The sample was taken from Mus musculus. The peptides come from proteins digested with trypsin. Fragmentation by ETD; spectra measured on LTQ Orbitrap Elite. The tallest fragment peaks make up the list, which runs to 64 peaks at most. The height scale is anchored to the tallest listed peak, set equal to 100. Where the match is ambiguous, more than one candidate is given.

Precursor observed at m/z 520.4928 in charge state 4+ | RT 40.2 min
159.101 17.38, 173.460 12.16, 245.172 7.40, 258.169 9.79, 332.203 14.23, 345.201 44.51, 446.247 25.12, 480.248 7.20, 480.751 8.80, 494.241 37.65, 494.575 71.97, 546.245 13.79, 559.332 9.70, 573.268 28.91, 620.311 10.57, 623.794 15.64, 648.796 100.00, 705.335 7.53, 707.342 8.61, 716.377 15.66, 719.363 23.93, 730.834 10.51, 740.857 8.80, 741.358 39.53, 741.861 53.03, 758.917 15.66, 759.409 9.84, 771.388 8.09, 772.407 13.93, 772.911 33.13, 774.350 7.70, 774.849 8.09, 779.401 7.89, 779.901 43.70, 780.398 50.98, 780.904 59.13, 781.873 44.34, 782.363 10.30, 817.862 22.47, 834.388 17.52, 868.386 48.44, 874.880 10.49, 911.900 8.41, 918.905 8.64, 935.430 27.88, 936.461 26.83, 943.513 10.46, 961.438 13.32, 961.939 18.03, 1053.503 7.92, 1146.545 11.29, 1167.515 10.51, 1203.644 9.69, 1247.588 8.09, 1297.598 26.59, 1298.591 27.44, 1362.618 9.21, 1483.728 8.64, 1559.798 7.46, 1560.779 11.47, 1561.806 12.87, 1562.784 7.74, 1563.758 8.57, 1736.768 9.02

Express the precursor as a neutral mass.
2077.942 Da [(m/z − 1.00728) × 4].

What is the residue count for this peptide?
Residue count: 19.

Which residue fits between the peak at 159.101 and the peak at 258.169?
Taking the difference yields 99.068, in agreement with valine (V), residue mass 99.068.

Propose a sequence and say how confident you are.
  RASNIC(cam)DTDSHVSSSTSVR, 0.99

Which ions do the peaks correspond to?
  868.386 c16(2+)
  345.201 z3
  573.268 z11(2+)
  935.430 c8
  446.247 c4
  719.363 c6
  817.862 c15(2+)
  961.939 c18(2+) isotope
  834.388 c7
  159.101 z1
  623.794 z12(2+)
  332.203 c3
  961.438 c18(2+)
  1146.545 z11+H
  620.311 z6
  730.834 c13(2+)
  874.880 z16(2+)
  258.169 z2
  559.332 c5
  1362.618 z13+H
  707.342 z7
  911.900 c17(2+)
  774.849 c14(2+) isotope
  1247.588 z12+H
  774.350 c14(2+)
  245.172 c2

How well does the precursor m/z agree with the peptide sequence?
m/z calculated: 520.4934. Resulting error: -1.2 ppm.

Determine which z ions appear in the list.
z1, z2, z3, z6, z7, z11, z12 and z16.

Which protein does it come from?
Pecanex-like protein 1 (Pcnx1, Q9QYC1), residues 905 to 923.

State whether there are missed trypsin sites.
The count is 1, after R1.